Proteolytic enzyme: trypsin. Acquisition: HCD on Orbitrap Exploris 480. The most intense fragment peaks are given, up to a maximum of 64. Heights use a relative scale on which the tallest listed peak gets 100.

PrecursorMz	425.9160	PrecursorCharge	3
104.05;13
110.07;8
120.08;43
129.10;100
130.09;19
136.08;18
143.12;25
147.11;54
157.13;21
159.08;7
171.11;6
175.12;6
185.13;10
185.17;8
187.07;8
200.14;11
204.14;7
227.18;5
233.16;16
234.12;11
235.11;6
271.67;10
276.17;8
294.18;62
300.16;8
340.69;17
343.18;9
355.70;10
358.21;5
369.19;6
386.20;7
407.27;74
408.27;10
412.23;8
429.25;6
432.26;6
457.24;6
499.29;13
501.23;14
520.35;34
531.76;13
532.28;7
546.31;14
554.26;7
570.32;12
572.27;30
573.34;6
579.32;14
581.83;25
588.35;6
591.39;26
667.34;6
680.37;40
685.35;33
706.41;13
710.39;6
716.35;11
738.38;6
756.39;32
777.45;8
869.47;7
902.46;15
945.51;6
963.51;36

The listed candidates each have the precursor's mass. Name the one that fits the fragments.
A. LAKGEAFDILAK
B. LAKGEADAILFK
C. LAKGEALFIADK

Choice B, LAKGEADAILFK. b and y ions that find a matching peak: 10 for A, 18 for B and 9 for C.

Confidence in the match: almost certain, 99%
Peaks accounted for: 120.08 [immonium F]; 129.10 [y1-H2O]; 130.09 [y1-NH3]; 147.11 [y1]; 157.13 [a2]; 159.08 [int. GE-CO]; 185.13 [b2]; 187.07 [int. GE]; 200.14 [int. AK]; 204.14 [y3 2+]; 227.18 [int. IL]; 276.17 [y2-H2O]; 294.18 [y2]; 300.16 [int. DAI]; 343.18 [b7 2+]; 386.20 [int. AKGE]; 407.27 [y3]; 499.29 [b5]; 520.35 [y4]; 546.31 [y10 2+]; 570.32 [b6]; 581.83 [y11 2+]; 591.39 [y5]; 667.34 [b7-H2O]; 685.35 [b7]; 706.41 [y6]; 738.38 [b8-H2O]; 756.39 [b8]; 777.45 [y7]; 869.47 [b9]; 945.51 [y9-H2O]; 963.51 [y9]